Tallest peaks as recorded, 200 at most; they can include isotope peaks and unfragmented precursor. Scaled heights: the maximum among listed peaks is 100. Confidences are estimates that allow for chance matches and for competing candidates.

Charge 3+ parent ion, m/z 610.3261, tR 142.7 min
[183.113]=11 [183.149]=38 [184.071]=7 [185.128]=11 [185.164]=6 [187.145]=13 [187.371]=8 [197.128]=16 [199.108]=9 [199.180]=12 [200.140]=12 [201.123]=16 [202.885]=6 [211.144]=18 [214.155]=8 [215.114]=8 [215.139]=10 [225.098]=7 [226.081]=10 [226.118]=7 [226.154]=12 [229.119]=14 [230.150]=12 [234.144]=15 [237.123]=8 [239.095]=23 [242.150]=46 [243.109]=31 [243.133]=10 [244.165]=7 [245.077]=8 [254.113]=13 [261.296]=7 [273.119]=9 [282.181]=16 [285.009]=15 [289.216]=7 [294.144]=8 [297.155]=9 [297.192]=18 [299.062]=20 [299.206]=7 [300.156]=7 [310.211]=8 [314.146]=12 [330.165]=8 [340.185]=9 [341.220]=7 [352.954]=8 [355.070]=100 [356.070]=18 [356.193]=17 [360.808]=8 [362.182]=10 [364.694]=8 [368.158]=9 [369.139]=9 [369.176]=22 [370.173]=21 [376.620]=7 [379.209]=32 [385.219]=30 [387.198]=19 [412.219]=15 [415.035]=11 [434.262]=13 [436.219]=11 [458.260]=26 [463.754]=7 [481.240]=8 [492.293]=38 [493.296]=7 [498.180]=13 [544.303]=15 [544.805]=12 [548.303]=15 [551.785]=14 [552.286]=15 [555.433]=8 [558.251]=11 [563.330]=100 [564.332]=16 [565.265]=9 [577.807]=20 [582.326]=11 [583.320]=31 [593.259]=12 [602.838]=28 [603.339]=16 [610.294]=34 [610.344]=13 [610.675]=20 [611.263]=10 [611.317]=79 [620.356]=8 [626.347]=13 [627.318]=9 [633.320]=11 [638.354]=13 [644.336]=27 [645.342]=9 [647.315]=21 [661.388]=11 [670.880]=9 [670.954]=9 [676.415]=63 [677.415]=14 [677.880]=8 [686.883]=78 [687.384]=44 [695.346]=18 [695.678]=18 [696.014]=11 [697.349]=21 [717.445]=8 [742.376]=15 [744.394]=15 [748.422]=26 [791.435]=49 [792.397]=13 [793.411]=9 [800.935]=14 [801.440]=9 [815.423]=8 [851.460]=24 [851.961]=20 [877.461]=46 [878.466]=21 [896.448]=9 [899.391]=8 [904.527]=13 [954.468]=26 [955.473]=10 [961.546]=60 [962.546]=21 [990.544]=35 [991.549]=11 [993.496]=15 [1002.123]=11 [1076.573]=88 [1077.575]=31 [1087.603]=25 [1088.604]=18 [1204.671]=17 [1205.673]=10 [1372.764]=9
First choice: NQISDIAPLESLNSLSK
Chance of being right: 90%
Calculated mass: 1827.9578 Da; Precursor mass error: -0.7 ppm; Cleavages seen: 11 of 16; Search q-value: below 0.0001; From protein: non-specific serine/threonine protein kinase (CT1526, Q8KC98); Protein positions: 271-287; Protein's organism: Chlorobaculum tepidum; Measured neutral mass: 1827.956 Da
What each peak is: y2 = 234.144, y4 = 434.262, y5 = 548.303, y6 = 661.388, y7 = 748.422, y8 = 877.461, y9 = 990.544, y10 = 1087.603, y10²⁺ = 544.303, b2 = 243.109, b3 = 356.193, b5 = 558.251, b7 = 742.376, b2-H2O = 225.098, b2-NH3 = 226.081, a2 = 215.114, y10²⁺ iso1 = 544.805, y8 iso1 = 878.466, y9 iso1 = 991.549, y10 iso1 = 1088.604
Probable co-eluting peptide: KTLDPAKDGLDIALFGR (3+), giving b2 = 230.150, y3 = 379.209, b4 = 458.260, y4 = 492.293, y5 = 563.330, b6 = 626.347, y6 = 676.415, y8 = 904.527, y9 = 961.546, y10 = 1076.573, y11 = 1204.671, y13 = 1372.764

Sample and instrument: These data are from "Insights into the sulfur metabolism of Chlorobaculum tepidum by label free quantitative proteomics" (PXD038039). The sample derives from Chlorobaculum tepidum TLS. Recorded for this sample: material: whole cell lysate; time: 20 hours post incubation. The proteins were cleaved with trypsin. MS2 fragmentation method: HCD.